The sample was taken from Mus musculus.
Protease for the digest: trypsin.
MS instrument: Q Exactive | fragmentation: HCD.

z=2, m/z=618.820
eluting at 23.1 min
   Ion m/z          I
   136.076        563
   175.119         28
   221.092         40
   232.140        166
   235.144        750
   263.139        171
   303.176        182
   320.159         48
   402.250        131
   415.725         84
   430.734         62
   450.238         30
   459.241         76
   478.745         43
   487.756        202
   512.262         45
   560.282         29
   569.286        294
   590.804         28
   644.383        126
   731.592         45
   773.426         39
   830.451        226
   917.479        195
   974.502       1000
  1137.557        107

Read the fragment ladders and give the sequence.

Precursor record: m/z 618.820 | charge 2+ | neutral mass 1235.625 Da.

y series read C-terminus first; origin at water plus a proton (19.018):
y1 175.119: +156.101 = R
y2 232.140: +57.021 = G
y3 303.176: +71.036 = A
y4 402.250: +99.074 = V
y? 644.383: +242.133 = tentatively E + L/I, or K + N, order unknown
y? 773.426: +129.043 = E
y? 830.451: +57.025 = G
y? 917.479: +87.028 = S
y? 974.502: +57.023 = G
y? 1137.557: +163.055 = Y
From the end of the y ladder to the whole peptide (MH+): 99.08 = V

Here is the b series, read from the N-terminus and starting from a proton (1.007):
b2 263.139: +262.132 = tentatively V + Y, order unknown
b3 320.159: +57.020 = G

Result: VYGSGE<gap 242.133>VAGR, incomplete where a mass is shown.

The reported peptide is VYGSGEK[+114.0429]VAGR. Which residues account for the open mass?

242.133 = K[+114.0429] (calculated 242.138)
Peptide mass: 1235.626 Da (calculated).

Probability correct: 0.99
Marked peaks: y1+ +R = 175.119, y2+ +G = 232.140, y3+ +A = 303.176, y4+ +V = 402.250, y5+ +K[+114.0429] = 644.383, y6+ +E = 773.426, y7+ +G = 830.451, y7++ = 415.725, y8+ +S = 917.479, y8++ = 459.241, y9+ +G = 974.502, y9++ = 487.756, y10+ +Y = 1137.557, y10++ = 569.286, b2+ +VY = 263.139, b3+ +G = 320.159, y8-H2O++ = 450.238, y9-H2O++ = 478.745, y10-H2O++ = 560.282, a2+ = 235.144, int(YG) = 221.092, Imm-Y = 136.076